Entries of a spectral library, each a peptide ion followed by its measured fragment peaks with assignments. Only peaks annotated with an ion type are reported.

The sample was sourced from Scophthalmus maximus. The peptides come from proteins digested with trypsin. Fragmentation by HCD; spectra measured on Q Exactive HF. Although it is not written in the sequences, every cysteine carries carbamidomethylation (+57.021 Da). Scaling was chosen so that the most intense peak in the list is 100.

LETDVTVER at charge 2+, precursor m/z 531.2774
175.119;14 = y1
201.123;3 = int. VT
215.139;56 = a2
217.081;3 = int. TD
243.134;39 = b2
304.160;4 = y2
316.151;2 = int. TDV
344.183;3 = b3
401.207;3 = y7-H2O 2+
403.232;6 = y3
459.207;3 = b4
504.278;32 = y4
522.267;15 = p-H2O 2+
603.346;25 = y5
718.373;23 = y6
758.394;2 = b7
801.408;3 = y7-H2O
819.420;100 = y7
930.457;10 = y8-H2O
948.461;21 = y8
Assignment confidence: 99%

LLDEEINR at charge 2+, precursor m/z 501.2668
175.119;10 = y1
199.181;57 = a2
201.122;4 = int. LD-CO
227.175;15 = b2
229.118;3 = int. LD
245.078;2 = int. DE
272.132;2 = y2-NH3
289.162;4 = y2
342.203;4 = b3
374.118;2 = int. DEE
402.250;6 = y3
531.286;12 = y4
660.329;22 = y5
775.358;100 = y6
888.444;26 = y7
Assignment confidence: 99%

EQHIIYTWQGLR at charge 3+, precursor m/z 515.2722
110.071;31 = imm(H)
136.076;100 = imm(Y)
143.118;31 = int. GL-CO
159.091;86 = imm(W)
171.114;9 = int. GL
175.119;41 = y1
251.149;9 = int. HI
265.119;10 = int. YT
345.225;63 = y3
377.157;14 = b3-H2O
395.169;25 = b3
456.260;25 = y4-NH3
473.283;89 = y4
485.252;11 = int. WQGL
490.246;21 = b4-H2O
508.246;36 = b4
603.328;15 = b5-H2O
621.335;31 = b5
659.369;45 = y5
760.416;22 = y6
784.407;15 = b6
857.450;8 = a7
867.429;12 = b7-H2O
885.463;11 = b7
Assignment confidence: 99%